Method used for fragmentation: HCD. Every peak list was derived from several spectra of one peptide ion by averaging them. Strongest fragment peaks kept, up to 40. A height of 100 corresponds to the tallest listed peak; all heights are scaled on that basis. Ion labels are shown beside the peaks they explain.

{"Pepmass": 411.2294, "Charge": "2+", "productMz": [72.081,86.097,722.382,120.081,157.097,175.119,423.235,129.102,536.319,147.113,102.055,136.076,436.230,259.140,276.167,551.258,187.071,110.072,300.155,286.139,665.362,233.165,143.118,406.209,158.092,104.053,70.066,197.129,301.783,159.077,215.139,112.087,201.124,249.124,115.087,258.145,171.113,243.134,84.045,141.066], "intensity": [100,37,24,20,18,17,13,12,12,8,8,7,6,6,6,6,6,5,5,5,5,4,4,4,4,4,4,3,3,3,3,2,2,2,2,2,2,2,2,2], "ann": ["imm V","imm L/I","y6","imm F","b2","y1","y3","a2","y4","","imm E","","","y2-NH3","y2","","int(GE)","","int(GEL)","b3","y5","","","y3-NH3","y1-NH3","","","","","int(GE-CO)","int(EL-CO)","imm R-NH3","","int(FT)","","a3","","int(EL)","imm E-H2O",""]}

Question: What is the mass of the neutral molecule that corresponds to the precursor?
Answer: It comes to 820.444 Da, via (m/z − 1.00728) × 2.

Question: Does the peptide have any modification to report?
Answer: No, none to report.

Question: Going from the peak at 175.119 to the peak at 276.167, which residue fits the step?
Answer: Taking the difference yields 101.048, in agreement with threonine (T), residue mass 101.048.

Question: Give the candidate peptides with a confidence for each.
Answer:
#1 VGELFTR	99%

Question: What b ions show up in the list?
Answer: b2 and b3.

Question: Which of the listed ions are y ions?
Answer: y1, y2, y3, y4, y5 and y6.